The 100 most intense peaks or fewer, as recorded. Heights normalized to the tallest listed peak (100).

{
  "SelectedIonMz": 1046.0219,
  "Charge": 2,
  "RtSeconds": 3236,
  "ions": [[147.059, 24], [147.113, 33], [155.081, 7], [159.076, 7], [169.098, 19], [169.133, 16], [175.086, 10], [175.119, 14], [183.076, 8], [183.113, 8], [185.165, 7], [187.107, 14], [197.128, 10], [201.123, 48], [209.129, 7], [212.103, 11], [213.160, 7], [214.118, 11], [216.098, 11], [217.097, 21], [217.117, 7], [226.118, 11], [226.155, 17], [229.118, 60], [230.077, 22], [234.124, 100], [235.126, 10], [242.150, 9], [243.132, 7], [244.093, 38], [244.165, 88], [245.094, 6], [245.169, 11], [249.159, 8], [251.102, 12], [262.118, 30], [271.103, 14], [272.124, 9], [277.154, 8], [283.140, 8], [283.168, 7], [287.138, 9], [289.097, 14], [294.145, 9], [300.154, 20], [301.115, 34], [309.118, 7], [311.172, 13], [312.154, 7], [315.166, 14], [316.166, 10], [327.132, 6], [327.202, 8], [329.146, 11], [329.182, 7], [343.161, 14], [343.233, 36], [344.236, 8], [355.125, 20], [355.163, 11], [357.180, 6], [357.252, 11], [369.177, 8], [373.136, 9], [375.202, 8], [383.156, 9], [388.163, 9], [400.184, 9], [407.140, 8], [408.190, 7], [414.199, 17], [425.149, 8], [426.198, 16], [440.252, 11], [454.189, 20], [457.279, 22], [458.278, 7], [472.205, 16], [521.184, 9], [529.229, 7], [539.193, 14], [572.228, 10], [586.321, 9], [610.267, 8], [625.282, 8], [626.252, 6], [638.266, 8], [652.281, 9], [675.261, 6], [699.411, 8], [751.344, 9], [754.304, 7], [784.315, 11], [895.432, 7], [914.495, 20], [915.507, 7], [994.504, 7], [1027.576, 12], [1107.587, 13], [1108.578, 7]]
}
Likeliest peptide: VEAGDVNDAIIVGGC(+71.04)SYIPK [70%]; else NFLTGSDDNVISQIENPVK isolated at M+1 [10%]
Different peptides fit this precursor.
Identified fragments (top candidate): 147.113 is y1 +K, 244.165 is y2 +P, 357.252 is y3 +I, 895.432 is y8, 994.504 is y9 +V, 1107.587 is y10 +I, 229.118 is b2 +VE, 300.154 is b3 +A, 357.180 is b4 +G, 472.205 is b5 +D, 226.155 is y2-H2O, 454.189 is b5-H2O, 201.123 is a2, 329.182 is a4, 214.118 is internal VGG, 244.093 is internal AGD, 272.124 is internal GDV, 289.097 is internal GGC(+71.04), 301.115 is internal NDA, 327.202 is internal IVGG, 329.146 is internal DVN, 343.161 is internal AGDV, 373.136 is internal EAGD, 388.163 is internal VGGC(+71.04), 400.184 is internal VNDA, 407.140 is internal C(+71.04)SY-H2O, 414.199 is internal NDAI, 425.149 is internal C(+71.04)SY, 245.094 is internal AGD 13C, 245.169 is y2 13C

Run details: Proteins were subjected to digestion with trypsin. Fragmentation was carried out by HCD.